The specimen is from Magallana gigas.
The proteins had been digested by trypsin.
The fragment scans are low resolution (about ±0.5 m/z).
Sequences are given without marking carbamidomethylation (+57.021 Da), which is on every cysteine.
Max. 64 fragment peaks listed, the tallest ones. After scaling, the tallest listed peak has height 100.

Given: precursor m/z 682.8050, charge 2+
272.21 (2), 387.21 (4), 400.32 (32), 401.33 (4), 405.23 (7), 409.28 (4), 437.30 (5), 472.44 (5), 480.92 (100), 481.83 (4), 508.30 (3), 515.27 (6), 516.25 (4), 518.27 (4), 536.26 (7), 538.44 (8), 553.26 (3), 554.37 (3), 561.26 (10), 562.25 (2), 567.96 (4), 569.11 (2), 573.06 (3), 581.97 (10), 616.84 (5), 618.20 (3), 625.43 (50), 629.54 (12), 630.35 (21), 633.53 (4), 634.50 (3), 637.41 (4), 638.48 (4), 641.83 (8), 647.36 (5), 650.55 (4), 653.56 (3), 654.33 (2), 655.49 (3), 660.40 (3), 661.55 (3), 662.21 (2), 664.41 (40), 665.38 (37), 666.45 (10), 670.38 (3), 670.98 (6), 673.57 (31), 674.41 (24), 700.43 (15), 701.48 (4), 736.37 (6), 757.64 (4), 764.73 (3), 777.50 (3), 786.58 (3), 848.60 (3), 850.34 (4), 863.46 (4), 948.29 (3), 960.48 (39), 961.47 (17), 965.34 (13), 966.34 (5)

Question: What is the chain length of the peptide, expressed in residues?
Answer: Peptide length = 12 residues.

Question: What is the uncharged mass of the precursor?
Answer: 1363.595 Da, from (m/z − 1.00728) × 2.

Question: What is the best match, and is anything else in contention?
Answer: DSSDPYANDPKR (0.99)

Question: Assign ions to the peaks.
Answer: 272.21 (b3-H2O+), 387.21 (b4-H2O+), 400.32 (y3+), 401.33 (y3+ 13C), 405.23 (b4+), 480.92 (y8++), 515.27 (y4+), 581.97 (y10++), 625.43 (y11++), 629.54 (y5+), 647.36 (b6-H2O+), 673.57 (prec-H2O++), 700.43 (y6+), 701.48 (y6+ 13C), 736.37 (b7+), 850.34 (b8+), 863.46 (y7+), 948.29 (b9-NH3+), 960.48 (y8+), 961.47 (y8+ 13C), 965.34 (b9+), 966.34 (b9+ 13C)